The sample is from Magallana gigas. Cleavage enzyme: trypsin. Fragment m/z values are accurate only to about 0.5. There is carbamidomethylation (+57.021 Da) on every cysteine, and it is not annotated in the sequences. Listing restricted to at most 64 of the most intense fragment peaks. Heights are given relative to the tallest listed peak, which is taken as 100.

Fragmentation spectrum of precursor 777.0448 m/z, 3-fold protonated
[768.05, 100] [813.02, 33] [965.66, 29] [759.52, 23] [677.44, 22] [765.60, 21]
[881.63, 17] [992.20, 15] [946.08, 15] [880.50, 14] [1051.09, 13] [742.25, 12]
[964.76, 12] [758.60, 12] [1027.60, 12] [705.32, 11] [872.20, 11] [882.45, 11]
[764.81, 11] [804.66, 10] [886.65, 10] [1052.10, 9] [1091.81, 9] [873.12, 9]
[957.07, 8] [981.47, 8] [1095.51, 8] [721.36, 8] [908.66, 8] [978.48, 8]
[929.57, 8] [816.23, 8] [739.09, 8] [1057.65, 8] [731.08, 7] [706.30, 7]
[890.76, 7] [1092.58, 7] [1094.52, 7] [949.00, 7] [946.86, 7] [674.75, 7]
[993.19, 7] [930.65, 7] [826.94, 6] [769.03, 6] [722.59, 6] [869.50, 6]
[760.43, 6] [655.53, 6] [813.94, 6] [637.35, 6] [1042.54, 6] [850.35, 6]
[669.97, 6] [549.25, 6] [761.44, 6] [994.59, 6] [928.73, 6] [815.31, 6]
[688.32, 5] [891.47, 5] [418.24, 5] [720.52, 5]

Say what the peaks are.
y4 (418.24), y5 (549.25), b6-NH3 (688.32), b6 (705.32), y7 (721.36), y14^2 (813.02), y15^2 (886.65), y9 (978.48), b8 (981.47), b17^2 (992.20), b18^2 (1027.60), b9 (1094.52)

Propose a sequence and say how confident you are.
  INQMAFYILQEQETAMAAEK, almost certain, 99%